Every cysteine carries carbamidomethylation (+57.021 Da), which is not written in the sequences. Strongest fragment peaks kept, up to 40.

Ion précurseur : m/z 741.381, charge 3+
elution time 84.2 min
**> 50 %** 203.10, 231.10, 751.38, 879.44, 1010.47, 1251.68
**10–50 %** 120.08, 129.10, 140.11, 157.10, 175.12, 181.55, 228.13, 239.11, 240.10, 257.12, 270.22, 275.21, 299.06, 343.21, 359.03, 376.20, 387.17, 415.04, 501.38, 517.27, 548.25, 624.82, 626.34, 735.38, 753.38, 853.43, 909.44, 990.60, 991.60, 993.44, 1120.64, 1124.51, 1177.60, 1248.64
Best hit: QQFLSLEQANK[Propionyl]GAPHSSPAR [90%]
Intensity explained: 39% | Cleavages seen: 10 of 19 | Source protein: Mitotic interactor and substrate of PLK1 (MISP, Q8IVT2) | Location: 198-217 | Taxon: Homo sapiens | Order not shown by the fragments: F3-L4, S5-L6, E7-Q8, N10-K11, G12-A13, P14-H15, P18-A19
Ion assignments: 751.38 (y7), 879.44 (y9), 387.17 (b3-NH3), 240.10 (b2-NH3), 853.43 (b15^2), 735.38 (p-H2O^3), 517.27 (b4), 120.08 (F immonium), 1177.60 (y11), 753.38 (y14^2), 257.12 (b2), 343.21 (y3), 1248.64 (y12), 624.82 (y12^2), 376.20 (y7^2), 175.12 (y1), 239.11 (b2-H2O)

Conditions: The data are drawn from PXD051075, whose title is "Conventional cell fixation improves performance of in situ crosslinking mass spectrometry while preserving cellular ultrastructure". The study's record names Escherichia coli and Homo sapiens. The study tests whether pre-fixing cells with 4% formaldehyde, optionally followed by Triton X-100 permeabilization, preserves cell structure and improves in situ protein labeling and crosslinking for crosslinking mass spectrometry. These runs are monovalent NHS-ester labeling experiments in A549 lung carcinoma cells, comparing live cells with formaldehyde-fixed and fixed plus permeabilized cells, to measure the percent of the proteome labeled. The sample: strain: A549; material: cells; treatment: 4% formaldehyde fixation; dose: 1 mM labeling reagent; time: 30 min labeling; medium: Ham's F-12K with 10% FBS. Protease: trypsin. MS/MS on Orbitrap Eclipse, fragmentation by HCD.